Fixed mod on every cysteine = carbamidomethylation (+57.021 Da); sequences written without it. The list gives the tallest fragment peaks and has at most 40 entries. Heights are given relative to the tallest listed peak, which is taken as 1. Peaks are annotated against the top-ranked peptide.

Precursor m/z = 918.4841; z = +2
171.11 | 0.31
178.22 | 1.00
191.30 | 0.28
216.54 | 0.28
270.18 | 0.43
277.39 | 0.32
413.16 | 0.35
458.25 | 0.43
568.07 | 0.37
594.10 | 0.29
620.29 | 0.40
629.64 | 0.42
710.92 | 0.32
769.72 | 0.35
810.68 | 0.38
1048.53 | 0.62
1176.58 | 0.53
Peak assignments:
| m/z | ion |
|---|---|
| 620.29 | y6 |
| 1048.53 | y10 |
| 1176.58 | y11 |
| 171.11 | b2 |
| 270.18 | b3 |
Best match: VAVLNYQMALLESDAAK
Confidence: 90%
Chemical formula: C81H134N20O26S
Theoretical neutral mass: 1834.9499 Da
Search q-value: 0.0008
Residues the ladder does not order: V1-A2, L4-Y6, M8-L11, E12-K17

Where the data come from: The proteins were cleaved with trypsin. MS2 spectra: HCD, acquired on Orbitrap Fusion Lumos.